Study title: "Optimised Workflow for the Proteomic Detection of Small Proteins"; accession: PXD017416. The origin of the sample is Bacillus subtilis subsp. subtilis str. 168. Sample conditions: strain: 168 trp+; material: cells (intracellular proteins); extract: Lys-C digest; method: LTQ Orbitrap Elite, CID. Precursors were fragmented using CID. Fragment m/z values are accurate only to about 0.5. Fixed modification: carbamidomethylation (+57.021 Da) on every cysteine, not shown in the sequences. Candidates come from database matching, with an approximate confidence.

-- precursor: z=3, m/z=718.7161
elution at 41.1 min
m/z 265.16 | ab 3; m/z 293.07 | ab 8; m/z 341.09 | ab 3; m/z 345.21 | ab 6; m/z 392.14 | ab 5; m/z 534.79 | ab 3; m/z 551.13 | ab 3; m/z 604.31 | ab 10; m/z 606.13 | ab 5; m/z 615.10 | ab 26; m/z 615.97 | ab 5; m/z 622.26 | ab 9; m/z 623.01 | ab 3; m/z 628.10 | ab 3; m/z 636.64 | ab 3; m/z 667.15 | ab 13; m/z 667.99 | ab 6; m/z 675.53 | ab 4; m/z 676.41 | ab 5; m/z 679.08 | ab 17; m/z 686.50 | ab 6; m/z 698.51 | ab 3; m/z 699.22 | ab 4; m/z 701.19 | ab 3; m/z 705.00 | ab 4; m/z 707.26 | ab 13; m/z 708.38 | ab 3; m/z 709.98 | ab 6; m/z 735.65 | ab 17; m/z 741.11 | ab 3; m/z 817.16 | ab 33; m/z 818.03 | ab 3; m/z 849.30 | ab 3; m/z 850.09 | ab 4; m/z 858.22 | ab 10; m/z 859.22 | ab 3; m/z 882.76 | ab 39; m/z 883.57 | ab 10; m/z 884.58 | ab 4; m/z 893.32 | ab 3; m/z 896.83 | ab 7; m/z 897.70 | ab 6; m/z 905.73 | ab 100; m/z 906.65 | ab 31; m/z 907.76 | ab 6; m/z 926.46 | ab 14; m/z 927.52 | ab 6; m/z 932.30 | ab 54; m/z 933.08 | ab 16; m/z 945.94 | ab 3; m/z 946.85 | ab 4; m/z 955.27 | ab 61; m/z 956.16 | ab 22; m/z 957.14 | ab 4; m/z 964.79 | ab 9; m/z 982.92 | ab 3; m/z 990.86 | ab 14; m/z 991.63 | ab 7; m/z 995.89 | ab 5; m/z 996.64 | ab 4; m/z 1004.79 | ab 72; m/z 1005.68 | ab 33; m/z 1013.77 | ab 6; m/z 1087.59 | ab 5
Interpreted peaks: 345.21 -> y3, 615.10 -> y10^2, 858.22 -> y14^2, 964.79 -> y16^2, 341.09 -> b3, 926.46 -> b8, 676.41 -> b11^2, 905.73 -> b15^2, 604.31 -> b15^3, 955.27 -> b16^2, 1004.79 -> b17^2, 667.15 -> y17^3 or b11-H2O^2, 927.52 -> b8+i
Assignment: (+26)-EANVSFHDRLREITDVVK (80%)
Neutral mass: 2153.126 Da